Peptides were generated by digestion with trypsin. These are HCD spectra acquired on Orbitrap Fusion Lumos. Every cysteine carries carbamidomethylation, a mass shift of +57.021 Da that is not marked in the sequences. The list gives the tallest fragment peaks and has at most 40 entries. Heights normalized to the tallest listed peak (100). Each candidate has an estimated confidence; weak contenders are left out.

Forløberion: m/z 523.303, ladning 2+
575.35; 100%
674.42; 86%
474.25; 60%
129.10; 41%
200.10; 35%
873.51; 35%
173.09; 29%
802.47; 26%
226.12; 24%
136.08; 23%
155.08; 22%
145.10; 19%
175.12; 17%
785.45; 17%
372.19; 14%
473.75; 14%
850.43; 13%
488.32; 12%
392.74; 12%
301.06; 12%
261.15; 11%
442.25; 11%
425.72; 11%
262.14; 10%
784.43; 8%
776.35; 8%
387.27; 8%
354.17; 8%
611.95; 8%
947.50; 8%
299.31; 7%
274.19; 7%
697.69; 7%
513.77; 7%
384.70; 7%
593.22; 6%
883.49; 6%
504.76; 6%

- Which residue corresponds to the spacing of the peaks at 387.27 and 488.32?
  Gap of 101.05 observed, consistent with residue mass 101.05 for threonine (T).

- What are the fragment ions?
  a2 (145.10) | b2-H2O (155.08) | b2 (173.09) | y1 (175.12) | int(AQ) (200.10) | b3-H2O (226.12) | y2 (274.19) | b4-H2O (354.17) | b4 (372.19) | y3 (387.27) | y7-H2O++ (392.74) | y4 (488.32) | y5 (575.35) | y6 (674.42) | y7-NH3 (785.45) | y7 (802.47) | y8 (873.51)

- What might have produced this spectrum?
  ATAQVSTLVR [99%]